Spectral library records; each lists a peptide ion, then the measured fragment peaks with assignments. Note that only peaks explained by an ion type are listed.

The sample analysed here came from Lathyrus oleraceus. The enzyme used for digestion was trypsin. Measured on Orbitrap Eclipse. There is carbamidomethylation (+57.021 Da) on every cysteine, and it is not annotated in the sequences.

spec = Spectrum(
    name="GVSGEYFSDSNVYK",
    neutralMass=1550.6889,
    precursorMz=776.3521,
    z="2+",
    mzs=[120.0804,129.1016,136.0753,145.0605,147.1125,157.0966,187.0710,244.1293,274.1034,283.1420,293.1135,301.1503,310.1762,350.1343,402.1984,412.1818,430.1926,437.1673,523.2882,610.3199,725.3461,767.3494,812.3782,959.4459,1122.5092,1251.5549,1308.5707,1395.6035],
    intensities=[5.76,54.25,15.58,10.78,8.73,11.77,7.64,10.91,35.13,11.83,5.64,6.51,25.02,6.54,12.40,6.40,8.78,10.96,6.16,29.54,22.71,7.59,88.18,100.00,86.91,10.63,17.66,19.42],
    annotation=["immonium F","a2+","immonium Y","internal SG","y1+","b2+","internal GE","b3+","internal SGE","b4-H2O+","internal EY","b4+","y2+","internal GEY","a5+","b5-H2O+","b5+","internal SGEY","y4+","y5+","y6+","precursor-H2O++","y7+","y8+","y9+","y10+","y11+","y12+"]
)
Match probability: 0.99

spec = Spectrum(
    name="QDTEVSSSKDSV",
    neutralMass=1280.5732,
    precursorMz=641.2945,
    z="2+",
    mzs=[205.1182,216.1343,226.0820,227.0663,231.0974,244.0931,328.1143,345.1408,448.2409,456.1733,457.1573,474.1842,530.2352,535.2728,555.2422,573.7502,582.7568,604.2934,622.3055,632.2909,691.3270,709.3379,808.4064,937.4458,1038.4960],
    intensities=[9.01,15.67,13.83,11.97,17.68,27.00,23.10,11.88,18.66,18.69,26.29,13.05,17.46,19.95,11.88,11.72,9.53,14.15,25.34,66.06,21.50,100.00,39.53,12.10,18.66],
    annotation=["y2+","internal SK","b2-H2O+","b2-NH3+","internal TE","b2+","b3-NH3+","b3+","y4+","b4-H2O+","b4-NH3+","b4+","b10-H2O++","y5+","b5-H2O+","b11-H2O++","b11++","y6-H2O+","y6+","precursor-H2O++","y7-H2O+","y7+","y8+","y9+","y10+"]
)
Match probability: 0.99

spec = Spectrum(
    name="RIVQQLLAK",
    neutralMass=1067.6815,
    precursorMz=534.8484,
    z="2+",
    mzs=[84.0440,84.0804,86.0960,101.0706,129.1018,130.0856,147.1125,200.1392,218.1499,249.1634,313.1932,331.2350,369.7348,497.3200,526.3359,625.3782,710.4690,738.4612,823.5521,851.5471,894.5888,922.5837],
    intensities=[32.06,53.12,95.17,16.48,93.26,50.39,72.12,15.61,75.29,14.40,28.25,18.52,26.93,26.78,22.02,99.12,33.15,100.00,42.92,84.86,30.44,63.04],
    annotation=["immonium Q-NH3","immonium K-NH3","immonium L/I","immonium Q","y1-H2O+","y1-NH3+","y1+","y2-H2O+","y2+","b4++","b5++","y3+","b6++","b4+","precursor-NH3++","b5+","a6+","b6+","a7+","b7+","a8+","b8+"]
)
Match probability: 0.99

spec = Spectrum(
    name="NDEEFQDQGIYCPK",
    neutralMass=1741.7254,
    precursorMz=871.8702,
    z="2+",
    mzs=[120.0806,129.1027,136.0755,147.1128,202.0826,213.0512,226.1550,230.0774,241.0825,244.1661,245.0777,259.0929,276.1343,341.1088,342.0933,359.1204,374.1210,387.1676,404.1970,470.1531,471.1396,488.1636,567.2605,635.2328,680.3485,737.3670,848.4016,865.4242,963.4259,980.4537,1091.4819,1108.5106,1255.5806,1384.6187],
    intensities=[17.11,9.80,8.21,13.56,12.62,13.96,11.65,62.40,9.38,71.09,11.02,19.67,10.24,8.80,15.93,65.14,17.77,9.23,74.80,13.18,12.41,54.93,73.78,14.05,14.73,71.39,21.58,44.19,10.49,100.00,42.09,75.05,96.92,26.95],
    annotation=["immonium F","y1-H2O+","immonium Y","y1+","a2+","b2-NH3+","y2-H2O+","b2+","internal EE-H2O","y2+","internal DE","internal EE","internal FQ","b3-H2O+","b3-NH3+","b3+","internal DEE","y3-NH3+","y3+","b4-H2O+","b4-NH3+","b4+","y4+","b5+","y5+","y6+","y7-NH3+","y7+","y8-NH3+","y8+","y9-NH3+","y9+","y10+","y11+"]
)
Match probability: 0.99

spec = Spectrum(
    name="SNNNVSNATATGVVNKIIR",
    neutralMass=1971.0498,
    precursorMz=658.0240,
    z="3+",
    mzs=[175.1183,185.0550,202.0812,229.0924,413.1410,430.1675,500.3189,529.2350,535.8391,586.3614,621.8803,643.4254,678.9015,713.4128,722.4180,742.4923,771.9522,828.9713,841.5610,877.4786,885.9934,898.5836,999.6295,1070.6682,1171.7163,1242.7540,1443.8301],
    intensities=[11.72,9.58,30.79,12.18,14.82,10.37,14.54,11.90,13.17,22.72,25.20,16.87,18.63,11.46,100.00,29.32,25.39,11.62,14.20,9.21,14.29,53.52,64.21,47.36,34.33,11.47,9.76],
    annotation=["y1+","b2-NH3+","b2+","internal NN","b4-NH3+","b4+","y9++","b5+","y10++","y11++","y12++","y5+","y13++","y14-H2O++","y14++","y6+","y15++","y16++","y7+","y17-NH3++","y17++","y8+","y9+","y10+","y11+","y12+","y14+"]
)
Match probability: 0.99